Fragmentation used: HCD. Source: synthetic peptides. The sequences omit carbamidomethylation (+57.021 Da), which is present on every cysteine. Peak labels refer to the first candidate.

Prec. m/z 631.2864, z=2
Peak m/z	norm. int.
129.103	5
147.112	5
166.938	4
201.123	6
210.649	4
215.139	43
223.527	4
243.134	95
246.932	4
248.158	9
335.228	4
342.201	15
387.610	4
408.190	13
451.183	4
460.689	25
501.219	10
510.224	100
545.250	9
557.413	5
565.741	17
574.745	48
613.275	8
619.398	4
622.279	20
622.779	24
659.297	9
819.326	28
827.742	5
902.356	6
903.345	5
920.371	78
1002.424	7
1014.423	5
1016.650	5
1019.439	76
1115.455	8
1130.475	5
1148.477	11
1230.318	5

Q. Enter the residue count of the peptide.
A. Peptide length = 10 residues.

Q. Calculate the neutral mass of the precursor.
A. 1260.558 Da, from (m/z − 1.00728) × 2.

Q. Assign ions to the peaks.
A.
129.103	y1-18
147.112	y1
201.123	internal VT
215.139	a2
243.134	b2
248.158	y2
342.201	b3
408.190	y3
460.689	y7(2+)
501.219	y8-18(2+)
510.224	y8(2+)
545.250	y4
565.741	y9-18(2+)
574.745	y9(2+)
622.279	parent-18(2+)
622.779	parent-17(2+)
659.297	y5
819.326	y6
902.356	y7-18
903.345	y7-17
920.371	y7
1002.424	y8-17
1014.423	b8
1019.439	y8
1115.455	b9
1130.475	y9-18
1148.477	y9

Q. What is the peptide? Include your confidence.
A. IEVTCNHCTK
Estimated confidence: 0.99

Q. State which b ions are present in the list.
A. b2, b3, b8 and b9.

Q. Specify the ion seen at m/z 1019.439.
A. Ion y8 is the peak at m/z 1019.439: the last 8 residues (VTCNHCTK), charge 1+.